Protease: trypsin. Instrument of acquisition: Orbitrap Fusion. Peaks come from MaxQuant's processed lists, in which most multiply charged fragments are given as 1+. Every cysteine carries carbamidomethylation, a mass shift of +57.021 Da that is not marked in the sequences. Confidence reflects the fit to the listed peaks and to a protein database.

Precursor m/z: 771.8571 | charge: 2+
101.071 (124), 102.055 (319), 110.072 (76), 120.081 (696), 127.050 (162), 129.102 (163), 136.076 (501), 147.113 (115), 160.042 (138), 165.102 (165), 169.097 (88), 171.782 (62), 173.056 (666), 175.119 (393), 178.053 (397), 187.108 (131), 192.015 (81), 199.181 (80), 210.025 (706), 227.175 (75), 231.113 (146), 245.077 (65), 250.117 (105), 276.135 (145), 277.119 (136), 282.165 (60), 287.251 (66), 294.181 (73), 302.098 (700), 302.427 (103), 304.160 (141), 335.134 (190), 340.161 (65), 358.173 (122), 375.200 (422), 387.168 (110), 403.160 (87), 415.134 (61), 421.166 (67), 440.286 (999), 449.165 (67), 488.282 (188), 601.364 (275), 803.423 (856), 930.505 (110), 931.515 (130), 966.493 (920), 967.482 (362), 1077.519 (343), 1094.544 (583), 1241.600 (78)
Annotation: 175.119 is y1, 304.160 is y2, 375.200 is y3, 488.282 is y4, 601.364 is y5, 803.423 is y7, 966.493 is y8, 1094.544 is y9, 1241.600 is y10, 173.056 is b2, 302.098 is b3, 449.165 is b4, 358.173 is y3-NH3, 1077.519 is y9-NH3, 199.181 is int LI-CO, 227.175 is int LI, 245.077 is int DE, 276.135 is int FQ, 277.119 is int EF, 101.071 is immonium Q, 102.055 is immonium E, 120.081 is immonium F, 136.076 is immonium Y
Interpretation: GDEFQYSDLIAER [very strong]
Modified residues: none
Formula: C67H99N17O25
Theoretical neutral mass: 1541.6998 Da
Backbone bonds with an ion: 10 of 12
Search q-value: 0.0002
Observed mass: 1541.700 Da